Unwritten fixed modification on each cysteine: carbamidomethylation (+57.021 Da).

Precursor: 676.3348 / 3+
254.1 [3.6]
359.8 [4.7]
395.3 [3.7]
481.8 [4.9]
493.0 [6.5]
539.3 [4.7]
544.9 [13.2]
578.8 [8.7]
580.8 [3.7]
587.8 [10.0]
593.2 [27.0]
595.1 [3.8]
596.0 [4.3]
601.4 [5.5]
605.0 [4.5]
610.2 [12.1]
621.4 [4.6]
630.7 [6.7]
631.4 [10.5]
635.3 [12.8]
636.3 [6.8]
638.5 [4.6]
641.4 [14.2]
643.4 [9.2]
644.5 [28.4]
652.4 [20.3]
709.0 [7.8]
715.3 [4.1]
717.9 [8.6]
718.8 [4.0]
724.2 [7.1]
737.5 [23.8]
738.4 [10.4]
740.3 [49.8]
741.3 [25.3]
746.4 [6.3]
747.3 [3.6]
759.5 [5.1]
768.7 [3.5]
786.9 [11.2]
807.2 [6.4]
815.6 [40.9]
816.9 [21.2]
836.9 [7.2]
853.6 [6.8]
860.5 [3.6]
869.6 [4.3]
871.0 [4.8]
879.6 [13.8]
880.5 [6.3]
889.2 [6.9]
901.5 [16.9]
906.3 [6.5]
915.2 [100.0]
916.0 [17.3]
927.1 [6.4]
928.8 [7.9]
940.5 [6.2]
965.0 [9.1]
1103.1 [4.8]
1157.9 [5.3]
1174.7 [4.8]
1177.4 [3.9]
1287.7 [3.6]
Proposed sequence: VVAQGVGIPEDSIFTMADR, carrying a sodium ion in place of a proton (+21.982 Da) at an undetermined site
How sure: 0.90
Runners-up: none close
Taxon: Homo sapiens
Fragment ions:
593.2,y5
740.3,y6
853.6,y7
940.5,y8
539.3,y9 2+
652.4,y11 2+
737.5,y13 2+
786.9,y14 2+
815.6,y15 2+
879.6,y16 2+
915.2,y17 2+
1174.7,b12
587.8,b12 2+
1287.7,b13
644.5,b13 2+
717.9,b14 2+
869.6,b17 2+
927.1,b18 2+
643.4,y11-H2O 2+
578.8,b12-H2O 2+
635.3,b13-H2O 2+
741.3,y6 isotope

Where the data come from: Organism: Homo sapiens. Plasma proteomics of human participants challenged with wild-type toxigenic or toxin-negative Salmonella Typhi, compared with uninfected baseline samples. The study asks which host proteins are released in response to typhoid toxin during bacteraemia. Proteins were cut into peptides with trypsin. The peptide ions were fragmented by CID; the mass spectrometer was LTQ Orbitrap Elite. Fragment m/z values are accurate only to about 0.5.